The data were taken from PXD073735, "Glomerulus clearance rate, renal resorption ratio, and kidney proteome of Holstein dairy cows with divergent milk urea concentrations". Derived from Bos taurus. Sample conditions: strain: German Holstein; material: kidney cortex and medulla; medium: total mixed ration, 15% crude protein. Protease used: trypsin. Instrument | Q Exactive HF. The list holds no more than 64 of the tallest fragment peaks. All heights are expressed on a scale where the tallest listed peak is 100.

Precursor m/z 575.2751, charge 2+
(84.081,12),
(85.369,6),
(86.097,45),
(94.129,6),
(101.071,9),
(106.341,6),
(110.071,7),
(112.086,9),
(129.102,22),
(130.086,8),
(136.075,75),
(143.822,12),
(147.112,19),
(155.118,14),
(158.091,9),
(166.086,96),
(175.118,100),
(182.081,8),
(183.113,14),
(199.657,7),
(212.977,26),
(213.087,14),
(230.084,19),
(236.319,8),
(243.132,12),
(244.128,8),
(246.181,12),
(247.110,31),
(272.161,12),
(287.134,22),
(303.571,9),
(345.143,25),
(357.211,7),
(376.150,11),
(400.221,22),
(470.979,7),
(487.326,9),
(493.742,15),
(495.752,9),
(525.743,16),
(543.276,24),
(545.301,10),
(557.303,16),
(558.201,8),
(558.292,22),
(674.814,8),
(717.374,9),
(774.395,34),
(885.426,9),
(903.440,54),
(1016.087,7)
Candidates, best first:
  VM(+15.99)EGDDLQVK, probability 0.99
Calculated monoisotopic mass: 1148.5383 Da; Share of listed intensity explained: 37%; Backbone bonds with an ion: 7 of 9; Observed mass: 1148.536 Da; Order not shown by the fragments: L7-Q8
Fragment annotation: Imm-K-NH3 = 84.081 | Imm-L/I = 86.097 | Imm-Q = 101.071 | y1-H2O+ = 129.102 | y1-NH3+ = 130.086 | y1+ = 147.112 | b2-CH4SO+ = 183.113 | y2+ = 246.181 | b2+ = 247.110 | y3-NH3+ = 357.211 | b3+ = 376.150 | y4+ = 487.326 | y9-CH4SO++ = 493.742 | y9++ = 525.743 | prec-CH4SO++ = 543.276 | y6+ = 717.374 | y7+ = 774.395 | y8-H2O+ = 885.426 | y8+ = 903.440